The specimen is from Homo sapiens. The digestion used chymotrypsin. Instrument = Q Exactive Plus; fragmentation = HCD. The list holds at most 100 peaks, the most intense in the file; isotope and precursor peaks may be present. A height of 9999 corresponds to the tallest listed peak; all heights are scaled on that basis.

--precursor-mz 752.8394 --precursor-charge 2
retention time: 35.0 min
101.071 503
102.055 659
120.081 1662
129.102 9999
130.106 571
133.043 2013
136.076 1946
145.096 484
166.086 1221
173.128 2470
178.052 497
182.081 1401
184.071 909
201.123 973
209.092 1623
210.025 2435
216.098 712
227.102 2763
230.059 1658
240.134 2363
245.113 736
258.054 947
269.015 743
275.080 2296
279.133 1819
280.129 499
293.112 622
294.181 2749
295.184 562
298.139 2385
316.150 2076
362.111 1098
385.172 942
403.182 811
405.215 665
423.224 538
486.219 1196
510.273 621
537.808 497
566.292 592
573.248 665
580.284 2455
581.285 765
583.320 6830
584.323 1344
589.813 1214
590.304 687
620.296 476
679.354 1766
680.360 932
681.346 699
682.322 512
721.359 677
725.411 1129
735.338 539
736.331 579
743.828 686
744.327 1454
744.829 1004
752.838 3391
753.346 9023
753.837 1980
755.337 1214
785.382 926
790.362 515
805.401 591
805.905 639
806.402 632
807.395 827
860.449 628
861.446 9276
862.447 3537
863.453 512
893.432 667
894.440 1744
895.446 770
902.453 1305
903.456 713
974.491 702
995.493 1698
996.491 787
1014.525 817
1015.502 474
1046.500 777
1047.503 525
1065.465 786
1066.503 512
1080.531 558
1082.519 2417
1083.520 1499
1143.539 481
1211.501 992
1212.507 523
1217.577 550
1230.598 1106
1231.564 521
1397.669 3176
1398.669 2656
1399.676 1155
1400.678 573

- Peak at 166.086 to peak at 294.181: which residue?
  The gap comes to 128.095. The residue that fits is lysine (K), residue mass 128.095.

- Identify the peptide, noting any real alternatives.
  C(+57.02)NSETKSQFEKF
Match confidence: 99%

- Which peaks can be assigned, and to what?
  Imm-Q (101.071), Imm-E (102.055), Imm-F (120.081), a1+ (133.043), y1+ (166.086), b2-NH3+ (258.054), b2+ (275.080), y2+ (294.181), y2+ isotope (295.184), b3+ (362.111), y3-H2O+ (405.215), y3+ (423.224), parent-H2O++ (743.828), parent-NH3++ (744.327), parent-NH3++ isotope (744.829), parent++ (752.838), y6+ (785.382), y8+ (1014.525), b10+ (1211.501), b10+ isotope (1212.507), y10+ (1230.598)

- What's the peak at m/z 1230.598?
  m/z 1230.598 is assigned as y10+, that is, the last 10 residues (SETKSQFEKF), charge 1+.

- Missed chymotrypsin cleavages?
  The count is 1, after F9.

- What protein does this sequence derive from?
  Kynurenine--oxoglutarate transaminase 3 (KYAT3, Q6YP21), residues 416 to 427.